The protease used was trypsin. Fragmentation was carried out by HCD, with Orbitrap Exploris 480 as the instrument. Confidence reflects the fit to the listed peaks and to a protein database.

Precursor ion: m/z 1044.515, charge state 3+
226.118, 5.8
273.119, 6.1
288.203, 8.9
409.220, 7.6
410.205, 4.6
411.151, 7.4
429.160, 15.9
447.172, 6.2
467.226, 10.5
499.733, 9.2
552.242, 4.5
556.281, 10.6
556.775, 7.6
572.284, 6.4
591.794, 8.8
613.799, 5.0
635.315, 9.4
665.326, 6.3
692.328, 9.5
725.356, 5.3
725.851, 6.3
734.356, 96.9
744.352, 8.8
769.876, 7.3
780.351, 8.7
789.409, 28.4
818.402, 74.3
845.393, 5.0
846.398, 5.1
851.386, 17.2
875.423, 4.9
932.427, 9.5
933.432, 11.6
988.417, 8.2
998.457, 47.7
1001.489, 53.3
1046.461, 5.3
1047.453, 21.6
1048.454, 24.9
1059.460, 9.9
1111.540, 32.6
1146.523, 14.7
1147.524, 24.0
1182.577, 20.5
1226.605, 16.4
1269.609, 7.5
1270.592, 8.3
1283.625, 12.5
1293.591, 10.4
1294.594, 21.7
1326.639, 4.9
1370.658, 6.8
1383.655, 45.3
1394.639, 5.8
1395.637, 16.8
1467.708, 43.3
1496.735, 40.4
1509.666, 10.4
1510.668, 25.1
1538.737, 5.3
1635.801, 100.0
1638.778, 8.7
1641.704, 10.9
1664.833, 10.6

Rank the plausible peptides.
#1 IGHEDLDAFIASGGIPAPSGPQPDGSVEEIR (confidence 99%)

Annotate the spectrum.
int(PQ) = 226.118, int(ASGG) = 273.119, y2 = 288.203, int(PAPSG) = 410.205, int(PSGPQ) = 467.226, b9++ = 499.733, b5 = 552.242, b10++ = 556.281, b11++ = 591.794, y11++ = 613.799, b12++ = 635.315, b6 = 665.326, b14++ = 692.328, y14-H2O++ = 725.356, y14-NH3++ = 725.851, y14++ = 734.356, y15++ = 769.876, b7 = 780.351, y7 = 789.409, y16++ = 818.402, b8 = 851.386, b9 = 998.457, y9 = 1001.489, b10 = 1111.540, b11 = 1182.577, y11 = 1226.605, b12 = 1269.609, y12 = 1283.625, b13 = 1326.639, y13 = 1370.658, b14 = 1383.655, y14 = 1467.708, b15 = 1496.735, y15 = 1538.737, y16 = 1635.801, b17 = 1664.833

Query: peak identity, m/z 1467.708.
The ion y14 accounts for m/z 1467.708: the last 14 residues (PSGPQPDGSVEEIR), charge 1+.

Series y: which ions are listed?
y2, y7, y9, y11, y12, y13, y14, y15 and y16.

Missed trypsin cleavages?
No.

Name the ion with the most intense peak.
Identity of m/z 1635.801: y16 - the last 16 residues (PAPSGPQPDGSVEEIR), charge 1+.